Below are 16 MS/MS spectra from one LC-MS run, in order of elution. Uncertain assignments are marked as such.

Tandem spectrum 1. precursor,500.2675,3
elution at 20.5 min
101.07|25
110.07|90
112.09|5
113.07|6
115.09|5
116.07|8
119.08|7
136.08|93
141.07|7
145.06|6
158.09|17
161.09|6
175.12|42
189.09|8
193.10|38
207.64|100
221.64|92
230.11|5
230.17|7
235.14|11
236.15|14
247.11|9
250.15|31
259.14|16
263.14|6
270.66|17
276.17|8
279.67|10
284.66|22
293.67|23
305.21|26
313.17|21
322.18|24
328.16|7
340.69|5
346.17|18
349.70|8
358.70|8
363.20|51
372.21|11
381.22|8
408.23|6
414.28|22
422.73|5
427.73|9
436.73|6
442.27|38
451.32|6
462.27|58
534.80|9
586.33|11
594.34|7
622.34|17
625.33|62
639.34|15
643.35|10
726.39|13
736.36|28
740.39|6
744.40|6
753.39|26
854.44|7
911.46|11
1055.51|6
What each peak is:
136.08  immonium Y
221.64  b1 2+
110.07  immonium H
625.33  y5
462.27  y4
363.20  y3
175.12  y1
442.27  b1
250.15  b2 2+
736.36  y6-NH3
753.39  y6
305.21  intact tag
101.07  immonium Q
322.18  b4 2+
293.67  b3 2+
414.28  a1
284.66  b3-H2O 2+
313.17  y5 2+
346.17  y3-NH3
158.09  y1-NH3
259.14  y2-NH3
726.39  b5-H2O
235.14  int YV-CO
911.46  y8
586.33  b3
643.35  b4
427.73  y7 2+
189.09  int ST
276.17  y2
854.44  y7
1055.51  y10
145.06  int GS
436.73  b6 2+
161.09  int ST-CO
744.40  b5
263.14  int YV
230.11  int TQ
112.09  immonium R-NH3
Proposed sequence: [TMTpro]-HGSGTQYVSTR as its M+2 isotope - confident, 99%

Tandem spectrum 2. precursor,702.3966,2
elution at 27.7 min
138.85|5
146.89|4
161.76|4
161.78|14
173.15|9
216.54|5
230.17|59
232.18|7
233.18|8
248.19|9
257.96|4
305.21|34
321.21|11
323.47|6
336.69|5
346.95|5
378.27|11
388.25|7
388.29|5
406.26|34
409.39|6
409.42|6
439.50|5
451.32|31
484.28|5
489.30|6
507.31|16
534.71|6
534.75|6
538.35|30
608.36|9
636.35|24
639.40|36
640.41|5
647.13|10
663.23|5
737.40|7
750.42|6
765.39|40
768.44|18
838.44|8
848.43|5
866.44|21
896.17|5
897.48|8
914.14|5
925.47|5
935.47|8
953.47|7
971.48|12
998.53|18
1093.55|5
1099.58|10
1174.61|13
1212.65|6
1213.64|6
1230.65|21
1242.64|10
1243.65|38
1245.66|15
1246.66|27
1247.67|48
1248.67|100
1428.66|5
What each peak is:
765.39  b4
639.40  y3
406.26  b1
305.21  intact tag
451.32  y1
538.35  y2
636.35  b3
866.44  b5
768.44  y4
998.53  y6
507.31  b2
378.27  a1
608.36  a3
935.47  b6-H2O
838.44  a5
897.48  y5
953.47  b6
737.40  a4
750.42  y4-H2O
489.30  b2-H2O
848.43  b5-H2O
Proposed sequence: [TMTpro]-TTEETSK[TMTpro] - confident, 99%

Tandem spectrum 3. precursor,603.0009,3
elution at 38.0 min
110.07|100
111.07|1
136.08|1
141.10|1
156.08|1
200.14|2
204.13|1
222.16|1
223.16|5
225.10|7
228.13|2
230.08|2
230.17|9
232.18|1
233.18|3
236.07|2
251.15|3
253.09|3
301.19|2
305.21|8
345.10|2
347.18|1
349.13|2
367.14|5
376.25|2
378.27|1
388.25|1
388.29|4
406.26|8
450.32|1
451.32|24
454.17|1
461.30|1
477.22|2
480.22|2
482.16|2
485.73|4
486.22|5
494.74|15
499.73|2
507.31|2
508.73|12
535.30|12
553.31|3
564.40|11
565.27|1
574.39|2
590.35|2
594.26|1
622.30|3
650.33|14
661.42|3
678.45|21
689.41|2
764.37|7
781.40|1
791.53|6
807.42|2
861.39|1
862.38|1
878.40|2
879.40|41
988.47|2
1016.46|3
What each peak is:
110.07  immonium H
879.40  b5
451.32  y1
678.45  y3
650.33  b3
508.73  b6 2+
535.30  b2
564.40  y2
305.21  intact tag
406.26  b1
764.37  b4
225.10  int DH-CO
791.53  y4
367.14  int NDH
223.16  int HI-CO
253.09  int DH
622.30  b8 2+
661.42  y3-NH3
1016.46  b6
251.15  int HI
230.08  int N[Deamidated]N
228.13  int IN
482.16  int N[Deamidated]NDH
499.73  b6-H2O 2+
480.22  int NDHI
507.31  a2
345.10  int N[Deamidated]ND
988.47  a6
200.14  int IN-CO
862.38  b5-H2O 13C
861.39  b5-H2O
378.27  a1
565.27  b7 2+
Proposed sequence: [TMTpro]-TEN[Deamidated]NDHINLK[TMTpro] - fairly confident, 95%

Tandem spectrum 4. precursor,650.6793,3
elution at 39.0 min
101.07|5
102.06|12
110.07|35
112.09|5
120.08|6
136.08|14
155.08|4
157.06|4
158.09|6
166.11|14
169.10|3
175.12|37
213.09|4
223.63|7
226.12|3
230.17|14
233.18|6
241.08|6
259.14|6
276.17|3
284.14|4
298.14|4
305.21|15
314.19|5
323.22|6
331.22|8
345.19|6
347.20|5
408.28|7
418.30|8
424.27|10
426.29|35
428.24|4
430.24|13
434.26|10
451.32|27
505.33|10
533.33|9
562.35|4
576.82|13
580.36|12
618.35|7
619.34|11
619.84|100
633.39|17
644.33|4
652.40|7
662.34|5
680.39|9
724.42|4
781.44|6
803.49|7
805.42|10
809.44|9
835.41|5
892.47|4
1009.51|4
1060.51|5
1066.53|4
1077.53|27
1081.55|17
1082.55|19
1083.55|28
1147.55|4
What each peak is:
175.12  y1
633.39  b3
305.21  intact tag
166.11  y2 2+
102.06  immonium E
505.33  b2
418.30  b1
331.22  y2
803.49  b5
223.63  y3 2+
158.09  y1-NH3
112.09  immonium R-NH3
314.19  y2-NH3
101.07  immonium Q
428.24  y3-H2O
Proposed sequence: [TMTpro]-LSQIGVENTEEN[Deamidated]RR - fairly confident, 95%

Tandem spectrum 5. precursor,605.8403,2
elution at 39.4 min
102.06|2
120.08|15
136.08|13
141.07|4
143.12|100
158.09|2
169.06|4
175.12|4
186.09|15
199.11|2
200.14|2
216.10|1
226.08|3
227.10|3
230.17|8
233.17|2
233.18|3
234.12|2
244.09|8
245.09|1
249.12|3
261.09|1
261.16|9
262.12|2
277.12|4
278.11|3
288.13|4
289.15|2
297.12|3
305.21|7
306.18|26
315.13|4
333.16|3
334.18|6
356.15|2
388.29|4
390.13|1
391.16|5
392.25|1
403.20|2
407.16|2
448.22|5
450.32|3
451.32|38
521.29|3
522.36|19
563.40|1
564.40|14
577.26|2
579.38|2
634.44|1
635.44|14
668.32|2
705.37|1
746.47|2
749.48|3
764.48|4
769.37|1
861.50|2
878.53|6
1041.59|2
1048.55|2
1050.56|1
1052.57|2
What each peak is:
451.32  y1
522.36  y2
186.09  b2
120.08  immonium F
635.44  y3
305.21  intact tag
878.53  y5
391.16  int NFE
169.06  b2-NH3
333.16  b3
749.48  y4
158.09  a2
102.06  immonium E
861.50  y5-NH3
Proposed sequence: ANFENLAK[TMTpro] - confident, 99%

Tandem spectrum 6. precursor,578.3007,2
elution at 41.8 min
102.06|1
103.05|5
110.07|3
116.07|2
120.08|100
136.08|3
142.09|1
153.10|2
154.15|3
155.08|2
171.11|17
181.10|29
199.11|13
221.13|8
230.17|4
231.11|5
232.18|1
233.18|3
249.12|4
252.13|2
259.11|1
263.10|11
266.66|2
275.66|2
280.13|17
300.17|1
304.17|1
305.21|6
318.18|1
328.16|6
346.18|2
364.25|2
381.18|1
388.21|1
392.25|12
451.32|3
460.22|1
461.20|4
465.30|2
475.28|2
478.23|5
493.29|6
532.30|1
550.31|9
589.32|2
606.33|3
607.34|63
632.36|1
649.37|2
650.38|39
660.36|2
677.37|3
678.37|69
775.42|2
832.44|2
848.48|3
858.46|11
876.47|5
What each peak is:
120.08  immonium F
678.37  b5
607.34  b4
650.38  a5
181.10  int PT-H2O
171.11  int PT-CO
280.13  y2
199.11  int PT
392.25  b1
263.10  y2-NH3
858.46  b7-H2O
550.31  b3
221.13  int TF-CO
305.21  intact tag
328.16  int PTF-H2O
493.29  b2
876.47  b7
478.23  y4
231.11  int TF-H2O
249.12  int TF
461.20  y4-NH3
848.48  a7
475.28  b2-H2O
660.36  b5-H2O
364.25  a1
589.32  b4-H2O
346.18  int PTF
775.42  b6
465.30  a2
381.18  y3
460.22  y4-H2O
532.30  b3-H2O
Proposed sequence: [TMTpro]-STGGAPTFN - confident, 99%

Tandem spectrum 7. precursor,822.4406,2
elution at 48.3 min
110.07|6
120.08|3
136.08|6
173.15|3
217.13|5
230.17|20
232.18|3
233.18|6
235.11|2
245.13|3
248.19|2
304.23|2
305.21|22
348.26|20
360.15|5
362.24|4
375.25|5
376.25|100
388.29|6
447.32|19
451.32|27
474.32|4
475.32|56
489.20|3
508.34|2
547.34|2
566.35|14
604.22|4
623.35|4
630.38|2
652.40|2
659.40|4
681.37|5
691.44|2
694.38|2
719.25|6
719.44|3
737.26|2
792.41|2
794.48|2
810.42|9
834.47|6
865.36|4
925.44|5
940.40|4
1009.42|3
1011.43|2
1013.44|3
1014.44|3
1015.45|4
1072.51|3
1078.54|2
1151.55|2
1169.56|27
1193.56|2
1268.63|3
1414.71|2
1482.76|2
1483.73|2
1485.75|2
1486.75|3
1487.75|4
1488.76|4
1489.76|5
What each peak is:
376.25  b1
475.32  b2
1169.56  y7
451.32  y1
305.21  intact tag
348.26  a1
447.32  a2
566.35  y2
810.42  y4
834.47  b5
719.25  int PFDEDD
360.15  int PFD
217.13  int PF-CO
681.37  y3
925.44  y5
604.22  int PFDED
1072.51  y6
489.20  int PFDE
120.08  immonium F
245.13  int PF
719.44  b4
1268.63  y8
1078.54  b7
1193.56  b8
792.41  y4-H2O
691.44  a4
1151.55  y7-H2O
Proposed sequence: [TMTpro]-AVPFDEDDK[TMTpro] - confident, 99%

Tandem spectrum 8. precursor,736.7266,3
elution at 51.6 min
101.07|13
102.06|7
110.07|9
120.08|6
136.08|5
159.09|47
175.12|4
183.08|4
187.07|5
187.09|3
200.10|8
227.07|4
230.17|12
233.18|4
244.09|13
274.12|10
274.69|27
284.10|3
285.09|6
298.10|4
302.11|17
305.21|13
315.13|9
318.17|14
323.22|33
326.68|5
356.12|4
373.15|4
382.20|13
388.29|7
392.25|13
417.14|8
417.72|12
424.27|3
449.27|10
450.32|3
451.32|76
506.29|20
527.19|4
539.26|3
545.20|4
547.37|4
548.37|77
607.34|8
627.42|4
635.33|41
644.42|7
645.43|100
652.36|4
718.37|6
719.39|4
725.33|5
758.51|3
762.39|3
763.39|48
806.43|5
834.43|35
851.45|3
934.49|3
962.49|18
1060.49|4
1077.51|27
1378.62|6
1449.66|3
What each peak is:
645.43  y3
548.37  y2
451.32  y1
763.39  b5
159.09  immonium W
635.33  b4
834.43  b6
323.22  y3 2+
1077.51  b8
274.69  y2 2+
506.29  b3
962.49  b7
302.11  int DW
392.25  b1
244.09  int QD
305.21  intact tag
101.07  immonium Q
449.27  b2
274.12  int DW-CO
315.13  int GEQ
417.14  int DWD
200.10  int QA
607.34  a4
102.06  immonium E
1378.62  b10
806.43  a6
187.07  int GE
1060.49  b8-NH3
545.20  int QDWD
373.15  int WDA
627.42  y3-H2O
758.51  y4
1449.66  b11
934.49  a7
Proposed sequence: [TMTpro]-SGGEQAQDWDALPPK[TMTpro] as its M+1 isotope - confident, 99%

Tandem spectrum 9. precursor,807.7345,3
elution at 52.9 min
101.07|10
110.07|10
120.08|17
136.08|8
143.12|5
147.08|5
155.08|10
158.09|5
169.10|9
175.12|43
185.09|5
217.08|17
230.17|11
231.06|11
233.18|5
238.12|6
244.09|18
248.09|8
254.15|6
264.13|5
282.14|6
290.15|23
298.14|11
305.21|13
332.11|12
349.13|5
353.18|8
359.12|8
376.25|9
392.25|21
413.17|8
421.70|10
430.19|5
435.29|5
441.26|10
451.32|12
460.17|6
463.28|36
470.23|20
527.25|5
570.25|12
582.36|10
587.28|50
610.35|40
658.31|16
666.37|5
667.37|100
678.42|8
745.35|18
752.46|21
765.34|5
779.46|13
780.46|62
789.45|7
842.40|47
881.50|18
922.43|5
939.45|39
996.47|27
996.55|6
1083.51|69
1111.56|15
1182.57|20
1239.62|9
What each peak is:
667.37  b4
1083.51  y11
780.46  b5
587.28  y5
842.40  y8
175.12  y1
610.35  b3
939.45  y9
463.28  b2
996.47  y10
290.15  y2
392.25  b1
752.46  a5
470.23  y9 2+
1182.57  y12
244.09  int DQ
745.35  y7
881.50  b6
217.08  int TD
120.08  immonium F
658.31  y6
1111.56  b8
305.21  intact tag
570.25  y5-NH3
332.11  int TDD
298.14  int PAE
231.06  int DD
101.07  immonium Q
421.70  y8 2+
582.36  a3
155.08  int GP
169.10  int AP
1239.62  b9
359.12  int DDQ
413.17  int PAED
353.18  int PPSA
460.17  int TDDQ
282.14  int PPS
922.43  y9-NH3
185.09  int PS
264.13  int PPS-H2O
430.19  int DQVS
435.29  a2
158.09  y1-NH3
Proposed sequence: [TMTpro]-SAFGLTDDQVSGPPSAPAEDR - confident, 99%

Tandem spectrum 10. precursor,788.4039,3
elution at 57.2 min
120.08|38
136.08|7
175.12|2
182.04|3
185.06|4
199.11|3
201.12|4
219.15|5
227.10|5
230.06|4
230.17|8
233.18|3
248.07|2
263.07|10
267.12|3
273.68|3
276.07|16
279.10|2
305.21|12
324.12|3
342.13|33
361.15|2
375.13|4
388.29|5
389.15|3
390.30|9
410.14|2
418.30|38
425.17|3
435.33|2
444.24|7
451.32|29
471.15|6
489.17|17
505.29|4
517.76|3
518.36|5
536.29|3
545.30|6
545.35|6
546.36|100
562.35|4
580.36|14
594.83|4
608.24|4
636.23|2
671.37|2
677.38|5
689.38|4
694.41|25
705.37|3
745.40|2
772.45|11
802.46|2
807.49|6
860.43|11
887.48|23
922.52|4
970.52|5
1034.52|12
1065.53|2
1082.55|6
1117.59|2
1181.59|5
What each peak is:
546.36  b2
120.08  immonium F
418.30  b1
342.13  int PED
451.32  y1
694.41  y3
887.48  b5
489.17  int PEDM[Oxidation]
276.07  int C[Carbamidomethyl]D
580.36  y2
1034.52  b6
305.21  intact tag
772.45  b4
263.07  int DM[Oxidation]
390.30  a1
1082.55  y6
807.49  y4
518.36  a2
970.52  b6-CH4SO
227.10  int PE
677.38  y3-NH3
1181.59  b7
562.35  y2-H2O
922.52  y5
375.13  int VC[Carbamidomethyl]D
389.15  int C[Carbamidomethyl]DI
199.11  int PE-CO
324.12  int PED-H2O
1117.59  b7-CH4SO
1065.53  y6-NH3
410.14  int DM[Oxidation]F
248.07  int C[Carbamidomethyl]D-CO
636.23  int PEDM[Oxidation]F
Proposed sequence: [TMTpro]-IQPEDM[Oxidation]FVC[Carbamidomethyl]DINEK[TMTpro] as its M+1 isotope - confident, 99%

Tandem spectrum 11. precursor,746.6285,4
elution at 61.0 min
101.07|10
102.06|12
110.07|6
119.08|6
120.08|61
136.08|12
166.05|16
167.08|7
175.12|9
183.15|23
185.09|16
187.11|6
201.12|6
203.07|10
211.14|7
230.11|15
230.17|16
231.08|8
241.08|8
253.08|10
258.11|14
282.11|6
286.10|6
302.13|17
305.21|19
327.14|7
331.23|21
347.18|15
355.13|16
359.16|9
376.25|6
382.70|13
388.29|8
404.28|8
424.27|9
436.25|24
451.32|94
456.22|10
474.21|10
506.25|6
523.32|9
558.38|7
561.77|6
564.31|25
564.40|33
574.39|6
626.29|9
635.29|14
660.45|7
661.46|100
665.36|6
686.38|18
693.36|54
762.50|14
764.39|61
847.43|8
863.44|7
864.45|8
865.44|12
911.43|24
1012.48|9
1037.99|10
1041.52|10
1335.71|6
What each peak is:
661.46  y3
451.32  y1
764.39  b4
120.08  immonium F
693.36  b3
564.40  y2
564.31  b2
911.43  b5
436.25  b1
183.15  int PI-CO
331.23  y3 2+
305.21  intact tag
302.13  int VSD
230.11  int TQ
762.50  y4
258.11  int QE
102.06  immonium E
101.07  immonium Q
203.07  int SD
1012.48  b6
359.16  int TQE
847.43  b5-CH4SO
211.14  int PI
187.11  int VS
665.36  a3
Proposed sequence: [TMTpro]-MQEAM[Oxidation]TQEVSDVFSDTTTPIK[TMTpro] as its M+1 isotope - confident, 99%

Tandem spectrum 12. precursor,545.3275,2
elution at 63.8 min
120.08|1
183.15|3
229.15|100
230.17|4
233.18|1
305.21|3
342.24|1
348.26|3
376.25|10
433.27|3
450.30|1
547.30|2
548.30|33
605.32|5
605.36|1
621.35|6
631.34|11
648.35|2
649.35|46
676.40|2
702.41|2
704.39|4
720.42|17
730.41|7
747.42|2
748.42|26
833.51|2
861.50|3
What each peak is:
229.15  y2
649.35  b4
548.30  b3
748.42  b5
720.42  a5
631.34  b4-H2O
376.25  b1
730.41  b5-H2O
621.35  a4
433.27  b2
305.21  intact tag
861.50  b6
348.26  a1
833.51  a6
342.24  y3
Proposed sequence: [TMTpro]-AGDTVIPL - confident, 99%

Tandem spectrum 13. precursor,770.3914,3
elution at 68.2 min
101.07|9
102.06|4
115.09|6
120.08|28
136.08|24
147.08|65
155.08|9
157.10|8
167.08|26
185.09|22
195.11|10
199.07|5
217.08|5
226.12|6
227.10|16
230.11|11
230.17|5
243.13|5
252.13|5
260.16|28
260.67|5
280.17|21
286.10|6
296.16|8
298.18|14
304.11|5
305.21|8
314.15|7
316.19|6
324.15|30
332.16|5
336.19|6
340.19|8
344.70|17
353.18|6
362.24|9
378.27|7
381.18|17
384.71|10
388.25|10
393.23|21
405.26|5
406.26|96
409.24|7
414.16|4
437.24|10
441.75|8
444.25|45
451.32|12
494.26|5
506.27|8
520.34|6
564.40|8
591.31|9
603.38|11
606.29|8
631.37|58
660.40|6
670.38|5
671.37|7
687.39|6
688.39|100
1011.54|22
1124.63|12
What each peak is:
688.39  b4
406.26  b1
147.08  y1
631.37  b3
444.25  y4
324.15  int PPE
260.16  y2
120.08  immonium F
167.08  int PS-H2O
136.08  immonium Y
1011.54  b7
185.09  int PS
280.17  int PSL-H2O
381.18  int GPPE
227.10  int PE
298.18  int PSL
1124.63  b8
230.11  int TQ
603.38  a3
437.24  int PPEI
195.11  int PP
101.07  immonium Q
155.08  int GP
591.31  y5
606.29  int PQGPPE
305.21  intact tag
340.19  int PEI
157.10  int PS-CO
378.27  a1
314.15  int FPS-H2O
671.37  b4-NH3
226.12  int PQ
286.10  int SDT-H2O
660.40  a4
304.11  int SDT
217.08  int DT
252.13  int GPP
670.38  b4-H2O
199.07  int DT-H2O
332.16  int FPS
243.13  y2-NH3
102.06  immonium E
Proposed sequence: [TMTpro]-TPQGPPEIYSDTQFPSLQ - confident, 99%

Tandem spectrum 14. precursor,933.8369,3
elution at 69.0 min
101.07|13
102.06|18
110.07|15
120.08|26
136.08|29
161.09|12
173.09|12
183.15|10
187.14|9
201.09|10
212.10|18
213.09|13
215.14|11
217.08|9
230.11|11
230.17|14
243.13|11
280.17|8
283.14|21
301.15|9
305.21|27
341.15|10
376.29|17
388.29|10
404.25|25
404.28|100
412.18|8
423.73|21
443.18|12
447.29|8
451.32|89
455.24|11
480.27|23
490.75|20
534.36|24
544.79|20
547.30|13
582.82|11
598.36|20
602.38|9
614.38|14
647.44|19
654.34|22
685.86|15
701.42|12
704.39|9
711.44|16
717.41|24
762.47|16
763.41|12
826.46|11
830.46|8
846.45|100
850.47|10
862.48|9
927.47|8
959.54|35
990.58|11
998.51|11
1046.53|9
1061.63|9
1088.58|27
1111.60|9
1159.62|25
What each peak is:
846.45  b5
404.28  b1
451.32  y1
959.54  b6
1088.58  b7
305.21  intact tag
1159.62  b8
534.36  y2-CH4SO
717.41  b4
283.14  int AQT-H2O
598.36  y2
647.44  y3-CH4SO
102.06  immonium E
376.29  a1
762.47  y4-CH4SO
711.44  y3
101.07  immonium Q
443.18  int PTDE
990.58  y6-CH4SO
826.46  y4
602.38  b3
301.15  int AQT
Proposed sequence: [TMTpro]-VPTDEIEAQTLATADLDLM[Oxidation]K[TMTpro] as its M+1 isotope - confident, 98%

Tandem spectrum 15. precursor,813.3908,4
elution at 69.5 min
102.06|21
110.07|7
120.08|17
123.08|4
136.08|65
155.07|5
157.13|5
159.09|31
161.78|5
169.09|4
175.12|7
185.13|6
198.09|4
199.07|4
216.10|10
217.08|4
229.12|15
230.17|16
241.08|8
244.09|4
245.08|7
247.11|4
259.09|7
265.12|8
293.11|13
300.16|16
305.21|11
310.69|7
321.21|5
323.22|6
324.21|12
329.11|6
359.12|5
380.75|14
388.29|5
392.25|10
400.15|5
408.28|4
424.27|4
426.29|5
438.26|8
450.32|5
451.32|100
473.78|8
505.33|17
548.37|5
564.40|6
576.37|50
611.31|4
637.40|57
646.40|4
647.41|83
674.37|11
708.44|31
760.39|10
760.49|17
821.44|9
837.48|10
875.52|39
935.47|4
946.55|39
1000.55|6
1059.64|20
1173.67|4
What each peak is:
451.32  y1
647.41  b4
136.08  immonium Y
637.40  y2
576.37  b3
946.55  b7
875.52  b6
708.44  y3
159.09  immonium W
102.06  immonium E
1059.64  b8
760.49  b5
505.33  b2
300.16  int ALD
229.12  int LD
293.11  int EY
305.21  intact tag
216.10  int NT
837.48  y4
392.25  b1
265.12  int EY-CO
241.08  int EE-H2O
259.09  int EE
310.69  y2-NH3 2+
245.08  int DE
1000.55  y5
185.13  int LA
548.37  a3
157.13  int LA-CO
199.07  int TD-H2O
198.09  int NT-H2O
217.08  int TD
1173.67  b9
Proposed sequence: [TMTpro]-SLAALDALNTDDEN[Deamidated]DEEEYEAWK[TMTpro] - tentative, 55% / [TMTpro]-SLAALDALN[Deamidated]TDDENDEEEYEAWK[TMTpro] - doubtful, 30%

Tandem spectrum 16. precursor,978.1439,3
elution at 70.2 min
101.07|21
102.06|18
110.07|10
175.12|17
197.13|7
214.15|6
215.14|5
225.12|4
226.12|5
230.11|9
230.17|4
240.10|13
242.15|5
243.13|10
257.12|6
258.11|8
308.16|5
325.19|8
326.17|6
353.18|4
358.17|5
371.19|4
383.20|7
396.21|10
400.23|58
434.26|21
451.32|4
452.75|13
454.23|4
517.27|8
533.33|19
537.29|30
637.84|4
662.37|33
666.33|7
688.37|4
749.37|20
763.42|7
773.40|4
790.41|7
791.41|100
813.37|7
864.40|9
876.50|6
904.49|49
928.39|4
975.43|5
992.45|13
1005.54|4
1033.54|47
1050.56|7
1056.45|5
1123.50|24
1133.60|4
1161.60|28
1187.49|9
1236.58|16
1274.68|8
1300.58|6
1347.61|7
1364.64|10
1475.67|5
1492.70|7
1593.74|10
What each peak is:
791.41  b4
400.23  y3
904.49  b5
1033.54  b6
662.37  b3
537.29  y4
1161.60  b7
1123.50  y9-CH4SO
434.26  b1
101.07  immonium Q
749.37  y6-CH4SO
533.33  b2
102.06  immonium E
175.12  y1
1236.58  y10-CH4SO
240.10  int EQ-H2O
992.45  y8-CH4SO
110.07  immonium H
1593.74  y13-CH4SO
243.13  int EL
1364.64  y11-CH4SO
864.40  y7-CH4SO
1187.49  y9
230.11  int TQ
258.11  int EQ
1274.68  b8
813.37  y6
1492.70  y12-CH4SO
383.20  y3-NH3
197.13  int LT-H2O
763.42  a4
666.33  y5
876.50  a5
1300.58  y10
257.12  int QQ
214.15  int QL-CO
1056.45  y8
215.14  int LT
358.17  int TQQ
242.15  int QL
226.12  int PQ
353.18  int LEQ-H2O
1005.54  a6
371.19  int LEQ
928.39  y7
1133.60  a7
225.12  int EL-H2O
773.40  b4-H2O
Proposed sequence: [TMTpro]-EVEELEQLTQQLMQDM[Oxidation]EHPQR as its M+1 isotope - confident, 99%

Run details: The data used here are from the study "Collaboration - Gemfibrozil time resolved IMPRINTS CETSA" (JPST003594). The sample was taken from Homo sapiens. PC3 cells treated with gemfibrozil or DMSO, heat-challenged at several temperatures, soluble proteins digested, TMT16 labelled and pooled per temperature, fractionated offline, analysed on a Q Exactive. Sample details: strain: PC3; fraction: 5. Protein cleavage by trypsin. Instrument used: Q Exactive. Fragmentation used: HCD.